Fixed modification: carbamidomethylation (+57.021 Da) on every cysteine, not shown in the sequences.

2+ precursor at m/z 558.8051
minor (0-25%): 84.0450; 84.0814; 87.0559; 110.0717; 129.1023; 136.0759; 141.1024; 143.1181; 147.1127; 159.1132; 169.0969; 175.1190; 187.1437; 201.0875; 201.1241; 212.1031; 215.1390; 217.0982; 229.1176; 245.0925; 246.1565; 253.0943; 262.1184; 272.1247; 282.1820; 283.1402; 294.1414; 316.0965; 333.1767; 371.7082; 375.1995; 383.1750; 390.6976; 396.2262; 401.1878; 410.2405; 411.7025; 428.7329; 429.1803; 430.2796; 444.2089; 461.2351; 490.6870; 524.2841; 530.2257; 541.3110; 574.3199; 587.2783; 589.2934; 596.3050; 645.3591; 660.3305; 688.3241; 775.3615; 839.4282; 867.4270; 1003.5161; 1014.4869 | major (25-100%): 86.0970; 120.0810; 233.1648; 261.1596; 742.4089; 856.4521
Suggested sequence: IFNPALQGEK
Confidence: 0.99
Modified residues: none
Molecular formula: C51H81N13O15
Theoretical neutral mass: 1115.5975 Da
Precursor error: -1.7 ppm
Explained intensity: 77%
Bonds covered: 8 of 9
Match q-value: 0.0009
Protein: Deoxyribodipyrimidine photo-lyase (F7D13_02120, A0ABX6EDE4)
Location: 396-405
Fragment matches:
147.1127  y1
333.1767  y3
461.2351  y4
574.3199  y5
645.3591  y6
742.4089  y7
371.7082  y7(2+)
856.4521  y8
428.7329  y8(2+)
1003.5161  y9
261.1596  b2
375.1995  b3
129.1023  y1-H2O
444.2089  y4-NH3
839.4282  y8-NH3
233.1648  a2
141.1024  internal-PA-CO
169.0969  internal-PA
212.1031  internal-NP
262.1184  internal-FN
282.1820  internal-PAL
283.1402  internal-NPA
396.2262  internal-NPAL
410.2405  internal-PALQ
596.3050  internal-PALQGE
84.0450  imm E-H2O
84.0814  imm K-NH3
86.0970  imm L/I
87.0559  imm N
120.0810  imm F

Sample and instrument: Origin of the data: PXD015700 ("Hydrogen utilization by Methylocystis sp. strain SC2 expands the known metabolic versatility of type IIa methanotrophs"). The specimen is from Methylocystis hydrogenophila. Enzyme: trypsin. Instrument = Q Exactive.